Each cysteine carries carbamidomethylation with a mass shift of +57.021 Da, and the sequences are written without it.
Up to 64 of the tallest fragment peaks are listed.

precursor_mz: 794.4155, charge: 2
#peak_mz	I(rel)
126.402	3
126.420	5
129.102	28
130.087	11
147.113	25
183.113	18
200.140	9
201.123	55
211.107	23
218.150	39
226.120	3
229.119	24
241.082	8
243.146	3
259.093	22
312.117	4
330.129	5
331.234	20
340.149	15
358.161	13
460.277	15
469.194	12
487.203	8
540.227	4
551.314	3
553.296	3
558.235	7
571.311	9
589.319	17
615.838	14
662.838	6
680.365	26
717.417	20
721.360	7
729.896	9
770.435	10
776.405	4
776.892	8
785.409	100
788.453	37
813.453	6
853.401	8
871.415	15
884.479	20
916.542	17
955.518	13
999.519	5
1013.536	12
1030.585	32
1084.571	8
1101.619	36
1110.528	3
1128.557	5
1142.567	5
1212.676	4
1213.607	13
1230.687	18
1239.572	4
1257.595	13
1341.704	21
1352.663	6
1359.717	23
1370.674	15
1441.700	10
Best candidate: EVEEANKAKEELAK
How sure: secure, 99%
Elemental formula: C67H114N18O26
Calculated monoisotopic mass: 1586.8152 Da
Mass error: +0.8 ppm
Share of listed intensity explained: 87%
Bonds covered: 13 of 13
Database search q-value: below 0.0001
Protein match: M protein repeat protein (SMACR_04017, A0A8S8ZKF5)
Protein's organism: Sordaria macrospora
Order not shown by the fragments: none
Matched peaks:
y1-H2O	129.102
y1-NH3	130.087
y1	147.113
y2-H2O	200.140
a2	201.123
b2-H2O	211.107
y2	218.150
b2	229.119
internal EE-H2O	241.082
internal NK	243.146
internal EE	259.093
internal EEA-H2O	312.117
internal EEA	330.129
y3	331.234
b3-H2O	340.149
b3	358.161
y4	460.277
b4-H2O	469.194
b4	487.203
b5-H2O	540.227
y10²⁺	551.314
b5	558.235
y5-H2O	571.311
y5	589.319
y11²⁺	615.838
y12²⁺	680.365
y6	717.417
b13²⁺	721.360
y13²⁺	729.896
y7-H2O	770.435
p-H2O²⁺	785.409
y7	788.453
b8-H2O	853.401
b8	871.415
y8	916.542
b9	999.519
y9	1030.585
y10	1101.619
b10-H2O	1110.528
b10	1128.557
y11-H2O	1212.676
y11	1230.687
b11-H2O	1239.572
b11	1257.595
y12-H2O	1341.704
b12-H2O	1352.663
y12	1359.717
b12	1370.674
b13	1441.700

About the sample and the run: Sample origin: Sordaria macrospora. Sample details: strain: R19027 (wild type); genotype: wild type; genome: PRJNA391581; material: mycelium; time: 7 days; medium: BMM liquid medium; method: trypsin digestion, pH 8. Protease: trypsin.